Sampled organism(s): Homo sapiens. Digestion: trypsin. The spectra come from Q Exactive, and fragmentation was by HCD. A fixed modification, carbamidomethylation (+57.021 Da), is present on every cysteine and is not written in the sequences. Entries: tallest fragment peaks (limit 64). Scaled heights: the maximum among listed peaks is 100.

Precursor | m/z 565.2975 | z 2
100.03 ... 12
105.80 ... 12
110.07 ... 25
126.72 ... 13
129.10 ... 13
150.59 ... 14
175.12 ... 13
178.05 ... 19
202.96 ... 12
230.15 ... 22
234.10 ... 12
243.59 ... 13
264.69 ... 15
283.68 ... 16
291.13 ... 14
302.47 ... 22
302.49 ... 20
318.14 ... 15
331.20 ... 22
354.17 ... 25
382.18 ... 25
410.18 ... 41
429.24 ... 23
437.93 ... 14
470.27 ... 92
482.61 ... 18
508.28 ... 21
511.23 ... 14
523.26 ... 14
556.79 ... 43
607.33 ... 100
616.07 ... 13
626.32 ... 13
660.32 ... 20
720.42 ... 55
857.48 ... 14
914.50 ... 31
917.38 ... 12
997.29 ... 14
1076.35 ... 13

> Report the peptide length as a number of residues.
The peptide has 10 residues.

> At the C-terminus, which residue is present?
R, arginine.

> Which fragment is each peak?
y5 607.33, y4 470.27, y6 720.42, p-NH3++ 556.79, b4 410.18, y8 914.50, a4 382.18, Imm-H 110.07, y7++ 429.24, y9++ 508.28, b6 660.32, y7 857.48, b5 523.26, y1 175.12

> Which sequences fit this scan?
NTGHLHPTPR
Certainty: near certain

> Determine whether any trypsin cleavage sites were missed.
No, none.

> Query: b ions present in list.
b4, b5 and b6.